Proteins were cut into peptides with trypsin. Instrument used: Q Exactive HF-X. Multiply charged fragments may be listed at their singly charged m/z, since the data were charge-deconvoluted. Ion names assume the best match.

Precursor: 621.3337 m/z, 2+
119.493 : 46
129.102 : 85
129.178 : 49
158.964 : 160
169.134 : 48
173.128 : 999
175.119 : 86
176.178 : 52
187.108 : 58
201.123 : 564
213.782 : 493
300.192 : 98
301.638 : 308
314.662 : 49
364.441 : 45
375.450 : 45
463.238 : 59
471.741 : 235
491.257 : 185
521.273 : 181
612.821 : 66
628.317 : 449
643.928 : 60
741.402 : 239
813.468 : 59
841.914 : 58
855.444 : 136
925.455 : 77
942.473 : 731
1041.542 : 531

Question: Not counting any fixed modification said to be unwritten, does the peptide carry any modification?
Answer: No, none to report.

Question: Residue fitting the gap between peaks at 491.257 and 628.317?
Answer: The two peaks differ by 137.060; this matches histidine (H), residue mass 137.059.

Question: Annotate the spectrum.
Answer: y1 +R = 175.119, y4 +NTT = 491.257, y5 +H = 628.317, y5^2+ = 314.662, y6 +I = 741.402, y7 +N = 855.444, y8 +S = 942.473, y8^2+ = 471.741, y9 +V = 1041.542, y9^2+ = 521.273, b2 +SI = 201.123, b3 +V = 300.192, y8-NH3 = 925.455, a2 = 173.128, p-NH3^2+ = 612.821, int. VS = 187.108

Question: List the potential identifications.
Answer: SIVSNIHNTTR
Assignment confidence: 99%